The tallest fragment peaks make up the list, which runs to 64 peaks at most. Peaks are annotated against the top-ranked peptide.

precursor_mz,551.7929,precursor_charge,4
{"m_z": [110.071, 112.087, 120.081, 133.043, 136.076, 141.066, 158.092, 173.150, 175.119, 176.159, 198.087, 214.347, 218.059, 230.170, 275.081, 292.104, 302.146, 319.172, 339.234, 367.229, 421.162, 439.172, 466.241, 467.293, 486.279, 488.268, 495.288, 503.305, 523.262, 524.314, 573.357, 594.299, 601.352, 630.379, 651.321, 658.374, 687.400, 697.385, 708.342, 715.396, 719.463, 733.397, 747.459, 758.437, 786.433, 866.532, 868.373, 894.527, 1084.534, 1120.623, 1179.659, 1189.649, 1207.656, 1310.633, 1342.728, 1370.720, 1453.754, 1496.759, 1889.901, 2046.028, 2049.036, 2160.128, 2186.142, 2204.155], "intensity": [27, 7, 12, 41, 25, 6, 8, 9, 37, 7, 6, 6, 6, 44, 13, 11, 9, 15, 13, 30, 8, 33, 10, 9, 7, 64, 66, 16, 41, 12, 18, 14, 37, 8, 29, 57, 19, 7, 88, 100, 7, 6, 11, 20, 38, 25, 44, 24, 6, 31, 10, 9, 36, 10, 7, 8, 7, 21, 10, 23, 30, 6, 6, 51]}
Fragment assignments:
175.119: y1
503.305: y4
733.397: y6
1084.534: y9
1310.633: y11
747.459: b2
894.527: b3
1120.623: b5
1207.656: b6
1370.720: b7
158.092: y1-NH3
486.279: y4-NH3
1189.649: b6-H2O
1453.754: b8-H2O
719.463: a2
866.532: a3
1179.659: a6
1342.728: a7
2204.155: parent
112.087: imm R-NH3
120.081: imm F
133.043: imm C(cam)
136.076: imm Y
230.170: whole tag
ID: [TMT6plex]-K[TMT6plex]C[Carbamidomethyl]FPESYTTEATRR
Probability correct: 0.99
Elemental formula: C90[13C]8H156N24[15N]2O29S
Monoisotopic mass: 2203.1461 Da
Mass error: -1.6 ppm
Cleavages seen: 8 of 13
From protein: Bleomycin hydrolase (BLMH, Q13867)
Residues: 163-176
Measured neutral mass: 2203.142 Da

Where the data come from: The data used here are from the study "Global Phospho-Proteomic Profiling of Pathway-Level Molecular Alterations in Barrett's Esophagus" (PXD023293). In terms of species, the sample is from Homo sapiens. Sample details: material: esophageal biopsy; multiplexed: Barrett's esophagus, paired adjacent normal and non-Barrett's control biopsies. Digest: trypsin. Instrument: Q Exactive HF-X. The peak lists were processed by MaxQuant, which moves fragments of known charge to their 1+ m/z.